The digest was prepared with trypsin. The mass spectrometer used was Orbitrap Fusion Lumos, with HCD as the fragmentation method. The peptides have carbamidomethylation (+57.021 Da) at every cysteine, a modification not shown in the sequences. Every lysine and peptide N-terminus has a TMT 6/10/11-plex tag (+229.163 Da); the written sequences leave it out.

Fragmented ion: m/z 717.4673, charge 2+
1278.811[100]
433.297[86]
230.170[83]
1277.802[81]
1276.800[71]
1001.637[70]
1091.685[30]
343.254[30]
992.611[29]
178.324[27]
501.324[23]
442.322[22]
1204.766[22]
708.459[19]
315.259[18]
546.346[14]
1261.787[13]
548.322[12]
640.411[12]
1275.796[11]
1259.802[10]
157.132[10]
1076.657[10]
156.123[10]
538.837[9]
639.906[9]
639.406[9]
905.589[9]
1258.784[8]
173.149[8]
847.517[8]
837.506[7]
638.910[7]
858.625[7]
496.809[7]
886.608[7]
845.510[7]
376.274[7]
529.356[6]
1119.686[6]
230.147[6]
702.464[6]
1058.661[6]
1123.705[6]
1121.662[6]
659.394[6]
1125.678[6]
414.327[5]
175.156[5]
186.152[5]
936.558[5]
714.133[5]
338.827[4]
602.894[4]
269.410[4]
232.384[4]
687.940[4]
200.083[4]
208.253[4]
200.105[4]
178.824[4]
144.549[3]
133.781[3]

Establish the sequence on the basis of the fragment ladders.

Converting the precursor at m/z 717.4673 (2+) to neutral mass gives 1432.920 Da.

Reading the y ions from the C-terminus, with water plus a proton (19.018) as the start:
y1 376.274: +357.256 = K(+229.16)
y2 433.297: +57.023 = G
y3 548.322: +115.025 = D
y4 905.589: +357.267 = K(+229.16)
y5 992.611: +87.022 = S
y6 1091.685: +99.074 = V
Final y -> MH+: 342.24 = L/I with the terminal +229.16

We read the b series from the N-terminus, starting from a proton (1.007):
b1 343.254: +342.247 = L/I with the terminal +229.16
b2 442.322: +99.068 = V
b3 529.356: +87.034 = S
b4 886.608: +357.252 = K(+229.16)
b5 1001.637: +115.029 = D
b6 1058.661: +57.024 = G
From the last b ion to the whole peptide (MH+ - H2O): 357.26 = K(+229.16)

The spectrum matches LVSKDGK, whose calculated mass is 1432.922 Da. Telling L from I takes more than these masses.

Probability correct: 99%
Fragment matches: 433.297 y2; 230.170 intact tag; 1001.637 b5; 1091.685 y6; 343.254 b1; 992.611 y5; 501.324 b5 2+; 442.322 b2; 708.459 p-H2O 2+; 315.259 a1; 546.346 y6 2+; 548.322 y3; 905.589 y4; 496.809 y5 2+; 886.608 b4; 376.274 y1; 529.356 b3; 1058.661 b6; 659.394 VSKD internal; 414.327 a2